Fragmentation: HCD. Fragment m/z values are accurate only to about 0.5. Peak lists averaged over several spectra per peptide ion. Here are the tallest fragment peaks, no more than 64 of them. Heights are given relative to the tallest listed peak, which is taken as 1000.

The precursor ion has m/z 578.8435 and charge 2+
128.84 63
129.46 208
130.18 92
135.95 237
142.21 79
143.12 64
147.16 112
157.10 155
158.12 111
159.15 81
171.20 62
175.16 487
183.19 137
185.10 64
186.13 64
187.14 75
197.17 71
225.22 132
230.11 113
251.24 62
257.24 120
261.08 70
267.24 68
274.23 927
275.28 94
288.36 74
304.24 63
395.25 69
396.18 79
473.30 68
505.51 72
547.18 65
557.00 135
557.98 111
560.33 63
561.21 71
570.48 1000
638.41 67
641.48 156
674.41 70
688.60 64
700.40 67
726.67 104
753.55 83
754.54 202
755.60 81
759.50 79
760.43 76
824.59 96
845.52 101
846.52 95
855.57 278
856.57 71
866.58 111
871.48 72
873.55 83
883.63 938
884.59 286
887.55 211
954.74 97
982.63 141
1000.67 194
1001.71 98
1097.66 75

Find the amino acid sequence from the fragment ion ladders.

With m/z 578.8435 and charge 2+, the precursor has a neutral mass of 1155.672 Da.

Take water plus a proton (19.018) as the start and read the y series from the C-terminus:
y1 175.16: +156.14 = R
y2 274.23: +99.07 = V
y 688.60: +414.37 = a gap of unknown composition
y 759.50: +70.90 = A
y 887.55: +128.05 = a mass that would fit K/Q, or A + G
y 1000.67: +113.12 = L/I
Step from the last y ion to MH+: 156.01 = R

Series: b; read from: N-terminus; start: a proton (1.007):
b 641.48: +640.47 = a gap of unknown composition
b 754.54: +113.06 = L/I
b 883.63: +129.09 = E
b 982.63: +99.00 = V
From the last b ion to the whole peptide (MH+ - H2O): 156.04 = R

From b 641.48, y 688.60 and the neutral mass: 172.39 = a mass that would fit A + T, or D + G

So far the sequence reads RL[gap 128.05]A[gap 172.39]LEVR, with masses in place of the unread parts. Any L could be I.

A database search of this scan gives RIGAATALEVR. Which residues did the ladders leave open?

128.05 Da is GA, whose residues add up to 128.059.
172.39 Da is TA, whose residues add up to 172.085.
Peptide mass: 1155.672 Da (calculated).

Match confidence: near certain, 99%
Fragment annotation: [(157.10, "y1-H2O"), (175.16, "y1"), (257.24, "y2-NH3"), (274.23, "y2"), (641.48, "b7"), (688.60, "y6"), (754.54, "b8"), (755.60, "b8 iso1"), (759.50, "y7"), (855.57, "a9"), (866.58, "b9-NH3"), (883.63, "b9"), (884.59, "b9 iso1"), (887.55, "y9"), (982.63, "b10"), (1000.67, "y10"), (1001.71, "y10 iso1")]